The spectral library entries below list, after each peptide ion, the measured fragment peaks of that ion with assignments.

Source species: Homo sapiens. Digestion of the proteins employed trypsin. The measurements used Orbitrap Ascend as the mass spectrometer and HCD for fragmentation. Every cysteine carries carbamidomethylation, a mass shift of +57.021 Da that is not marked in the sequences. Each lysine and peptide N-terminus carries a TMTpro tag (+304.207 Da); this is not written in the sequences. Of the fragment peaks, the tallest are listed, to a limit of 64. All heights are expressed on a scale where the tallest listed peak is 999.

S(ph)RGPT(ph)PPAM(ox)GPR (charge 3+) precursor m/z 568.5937
175.12 16 y1
255.14 22 y2-NH3
265.67 37 b2-H3PO4^2
294.18 29 b3-H3PO4^2
312.17 13 y3-NH3
329.19 13 y3
342.71 14 b4-H3PO4^2
370.23 20
371.19 17 y7^2
371.24 28
379.23 20
383.73 40
384.23 999
393.23 112
419.22 16
433.22 199 b5-H3PO4^2
451.32 19
475.94 16
481.94 288
487.95 123
497.27 17
497.60 35
501.31 17
501.81 32
503.28 365
505.59 13
508.60 19
509.28 150
514.60 149
519.27 18
519.79 32
520.61 32
529.28 14
529.93 27
535.65 79
535.93 230 parent-H3PO4^3
541.65 35
541.94 37
547.26 20 y5
570.33 28
580.32 33 y6-CH4SO
586.83 13
603.34 17
606.31 19
611.32 17
619.41 15
641.84 18
642.34 27
643.85 14
644.32 21 y6
644.85 16
650.35 18
660.35 16
674.34 21
675.85 14
676.85 15
677.37 442 y7-CH4SO
722.41 14
722.90 20
724.34 21 y7-NH3
725.41 16
725.91 23
741.37 446 y7
767.45 21
Match probability: 0.99

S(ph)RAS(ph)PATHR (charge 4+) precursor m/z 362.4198
138.07 26
141.10 42
156.08 43
156.59 207 y2^2
157.11 45 y1-H2O
158.09 79 y1-NH3
167.08 36
169.60 65
175.12 595 y1
176.59 42
185.10 25
195.09 45
198.11 41 y3-H2O^2
207.12 68 y3^2
224.14 28
239.11 91 int. TH
244.66 36
245.13 25
246.64 35
246.82 26
247.16 384
248.19 25
252.14 39
253.16 25
265.67 262 b2-H3PO4^2
277.14 45
278.12 27
282.16 52 y5-H2O^2
287.19 93
291.16 33 y5^2
294.17 61 y2-H2O
295.15 47 y2-NH3
301.19 69 b3-H3PO4^2
308.93 26
312.18 384 y2
313.43 66
313.68 36
317.93 25
321.70 81
322.24 25
330.71 73
335.20 60
335.70 999
344.71 280
369.20 46
370.69 45
384.23 256
384.69 97 b4-H3PO4^2
391.26 27
395.21 87 y3-H2O
396.20 33 y3-NH3
405.75 148
413.22 449 y3
414.75 60
419.75 50
428.75 46
454.74 38
461.26 24
466.25 58 y4-H2O
484.26 168 y4
494.25 24
502.26 36
510.26 37
581.31 27 y5
Match probability: 0.99

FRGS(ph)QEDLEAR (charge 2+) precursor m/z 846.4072
175.12 43 y1
246.16 93 y2
488.28 73 y4
603.31 13 y5
608.38 12 b2
734.43 20 b4-H3PO4
748.40 27
767.40 27
776.41 32
783.42 19
788.41 48
788.91 134
797.42 999 parent-H3PO4^2
797.48 72
806.42 173
806.48 14
860.41 17 y7
929.43 10 y8-H3PO4
986.45 16 y9-H3PO4
1106.55 58 b7-H3PO4
1124.56 25
1204.53 13 b7
1320.69 16
1348.68 47 b9-H3PO4
1366.70 12
1419.72 16 b10-H3PO4
1432.68 15
1433.68 18
1437.71 18
1446.66 13 b9
1454.75 11
Match probability: 0.99